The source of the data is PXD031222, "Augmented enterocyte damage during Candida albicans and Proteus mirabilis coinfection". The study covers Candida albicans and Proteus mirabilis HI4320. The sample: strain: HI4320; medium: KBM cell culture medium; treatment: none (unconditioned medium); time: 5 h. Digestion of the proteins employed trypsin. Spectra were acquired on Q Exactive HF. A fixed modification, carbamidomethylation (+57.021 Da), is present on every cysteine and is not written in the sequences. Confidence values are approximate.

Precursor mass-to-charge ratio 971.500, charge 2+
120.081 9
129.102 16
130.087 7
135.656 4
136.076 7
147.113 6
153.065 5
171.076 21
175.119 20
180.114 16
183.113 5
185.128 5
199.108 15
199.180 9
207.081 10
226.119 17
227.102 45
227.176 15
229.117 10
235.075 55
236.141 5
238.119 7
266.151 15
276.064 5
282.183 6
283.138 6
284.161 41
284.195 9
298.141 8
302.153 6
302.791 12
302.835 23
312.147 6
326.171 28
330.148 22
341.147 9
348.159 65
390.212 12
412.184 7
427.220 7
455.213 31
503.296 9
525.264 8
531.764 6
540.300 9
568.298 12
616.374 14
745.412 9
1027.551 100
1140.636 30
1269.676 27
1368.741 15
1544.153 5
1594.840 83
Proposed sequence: M[Oxidation]SIPEVELPNAELISQR (high)
Backbone bonds with an ion: 11 of 16; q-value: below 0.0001; From protein: ATP-dependent RNA helicase DeaD (deaD, B4F2C5); Location: 372-388; Organism: Proteus mirabilis
Marked peaks: 171.08 b2-CH4SO | 175.12 y1 | 199.11 PE-CO internal | 199.18 LI-CO internal | 207.08 a2 | 227.10 PE internal | 227.18 LI internal | 229.12 EV internal | 235.08 b2 | 283.14 PNA internal | 284.16 b3-CH4SO | 326.17 PEV internal | 330.15 b3-H2O | 348.16 b3 | 390.21 y3 | 412.18 PNAE internal | 427.22 SIPE internal | 455.21 PEVE internal | 503.30 y4 | 525.26 PNAEL internal | 568.30 PEVEL internal | 616.37 y5 | 745.41 y6 | 1027.55 y9 | 1140.64 y10 | 1269.68 y11 | 1368.74 y12 | 1594.84 y14